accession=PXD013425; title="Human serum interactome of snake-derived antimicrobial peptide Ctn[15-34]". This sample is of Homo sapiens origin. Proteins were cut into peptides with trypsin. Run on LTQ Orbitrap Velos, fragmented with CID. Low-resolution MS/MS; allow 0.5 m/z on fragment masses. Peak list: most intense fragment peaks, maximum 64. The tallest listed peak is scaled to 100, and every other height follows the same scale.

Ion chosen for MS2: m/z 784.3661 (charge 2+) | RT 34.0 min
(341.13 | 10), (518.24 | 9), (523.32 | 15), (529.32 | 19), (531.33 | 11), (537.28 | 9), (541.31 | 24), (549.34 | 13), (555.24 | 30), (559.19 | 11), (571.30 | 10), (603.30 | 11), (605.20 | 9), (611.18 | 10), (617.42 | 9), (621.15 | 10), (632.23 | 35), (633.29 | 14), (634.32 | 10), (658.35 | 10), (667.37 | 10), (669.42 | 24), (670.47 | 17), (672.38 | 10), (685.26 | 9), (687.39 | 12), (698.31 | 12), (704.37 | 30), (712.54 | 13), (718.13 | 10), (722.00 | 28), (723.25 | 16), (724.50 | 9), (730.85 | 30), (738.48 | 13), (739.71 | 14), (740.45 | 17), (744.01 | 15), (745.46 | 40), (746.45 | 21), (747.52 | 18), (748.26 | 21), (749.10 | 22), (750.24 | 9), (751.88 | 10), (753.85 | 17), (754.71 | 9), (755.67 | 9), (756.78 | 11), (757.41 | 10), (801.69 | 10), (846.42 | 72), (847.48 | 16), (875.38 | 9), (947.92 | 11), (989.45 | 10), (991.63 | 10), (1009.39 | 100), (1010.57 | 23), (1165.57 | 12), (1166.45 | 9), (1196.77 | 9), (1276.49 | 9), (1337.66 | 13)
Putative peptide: TEGDGVYTLNNEKQ
Reliability: 0.99
Other contenders: n/a
Elemental formula: C65H102N18O27 | Monoisotopic mass: 1566.7162 Da | Error: +0.9 ppm | Intensity explained: 38% | Cleavages seen: 7 of 13 | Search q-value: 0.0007 | Precursor neutral mass: 1566.718 Da | Cleavage: one end was not made by the enzyme | Stretches of unproven order: T1-E2, G3-D4, G5-V6, N11-Q14
Labelled peaks:
(341.13 | 10) <?>, (518.24 | 9) <y4>, (523.32 | 15) <?>, (529.32 | 19) <?>, (531.33 | 11) <?>, (537.28 | 9) <?>, (541.31 | 24) <?>, (549.34 | 13) <?>, (555.24 | 30) <?>, (559.19 | 11) <b6>, (571.30 | 10) <?>, (603.30 | 11) <?>, (605.20 | 9) <?>, (611.18 | 10) <?>, (617.42 | 9) <?>, (621.15 | 10) <?>, (632.23 | 35) <y5>, (633.29 | 14) <y5 isotope>, (634.32 | 10) <?>, (658.35 | 10) <?>, (667.37 | 10) <?>, (669.42 | 24) <y12++>, (670.47 | 17) <?>, (672.38 | 10) <?>, (685.26 | 9) <?>, (687.39 | 12) <?>, (698.31 | 12) <?>, (704.37 | 30) <?>, (712.54 | 13) <?>, (718.13 | 10) <?>, (722.00 | 28) <?>, (723.25 | 16) <?>, (724.50 | 9) <?>, (730.85 | 30) <?>, (738.48 | 13) <?>, (739.71 | 14) <?>, (740.45 | 17) <?>, (744.01 | 15) <?>, (745.46 | 40) <y6>, (746.45 | 21) <y6 isotope>, (747.52 | 18) <?>, (748.26 | 21) <?>, (749.10 | 22) <?>, (750.24 | 9) <?>, (751.88 | 10) <?>, (753.85 | 17) <?>, (754.71 | 9) <?>, (755.67 | 9) <?>, (756.78 | 11) <?>, (757.41 | 10) <?>, (801.69 | 10) <?>, (846.42 | 72) <y7>, (847.48 | 16) <y7 isotope>, (875.38 | 9) <?>, (947.92 | 11) <?>, (989.45 | 10) <?>, (991.63 | 10) <?>, (1009.39 | 100) <y8>, (1010.57 | 23) <y8 isotope>, (1165.57 | 12) <y10>, (1166.45 | 9) <y10 isotope>, (1196.77 | 9) <?>, (1276.49 | 9) <b12-NH3>, (1337.66 | 13) <y12>